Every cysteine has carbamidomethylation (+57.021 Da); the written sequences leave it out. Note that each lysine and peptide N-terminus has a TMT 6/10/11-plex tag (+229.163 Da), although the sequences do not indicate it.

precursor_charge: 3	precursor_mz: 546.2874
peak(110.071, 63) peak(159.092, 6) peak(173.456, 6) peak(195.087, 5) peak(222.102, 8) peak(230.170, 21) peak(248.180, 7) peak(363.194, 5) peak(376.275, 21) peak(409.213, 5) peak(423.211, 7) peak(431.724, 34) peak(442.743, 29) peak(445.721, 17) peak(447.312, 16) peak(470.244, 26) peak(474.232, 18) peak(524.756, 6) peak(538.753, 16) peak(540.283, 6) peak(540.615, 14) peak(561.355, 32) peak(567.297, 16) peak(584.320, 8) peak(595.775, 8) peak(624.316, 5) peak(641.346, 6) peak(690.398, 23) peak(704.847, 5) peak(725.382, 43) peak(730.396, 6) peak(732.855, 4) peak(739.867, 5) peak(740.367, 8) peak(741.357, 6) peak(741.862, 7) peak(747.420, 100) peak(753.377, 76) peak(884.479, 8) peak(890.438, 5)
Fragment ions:
| m/z | ion |
|---|---|
| 376.275 | y_1 +K |
| 447.312 | y_2 +A |
| 561.355 | y_3 +N |
| 690.398 | y_4 +E |
| 747.420 | y_5 +G |
| 884.479 | y_6 +H |
| 442.743 | y_6^2+ |
| 470.244 | b_2 +Q(-nh3)E |
| 567.297 | b_3 +P |
| 753.377 | b_4 +W |
| 890.438 | b_5 +H |
| 445.721 | b_5^2+ |
| 474.232 | b_6^2+ +G |
| 538.753 | b_7^2+ +E |
| 595.775 | b_8^2+ +N |
| 730.396 | y_5-NH3 |
| 725.382 | a_4 |
| 540.283 | prec-H2O^3+ |
| 540.615 | prec-NH3^3+ |
| 195.087 | internal HG |
| 110.071 | imm(H) |
| 159.092 | imm(W) |
| 230.170 | whole tag |
Sequence: Q(-nh3)EPWHGENAK
Chance of being right: 0.75
Not ruled out: none of these 0.25
Precursor neutral mass: 1635.840 Da

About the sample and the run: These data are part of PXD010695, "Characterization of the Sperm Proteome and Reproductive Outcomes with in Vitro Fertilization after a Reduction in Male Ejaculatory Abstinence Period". The material is from Homo sapiens. Proteins were subjected to digestion with trypsin. MS2 spectra: HCD, acquired on Orbitrap Fusion.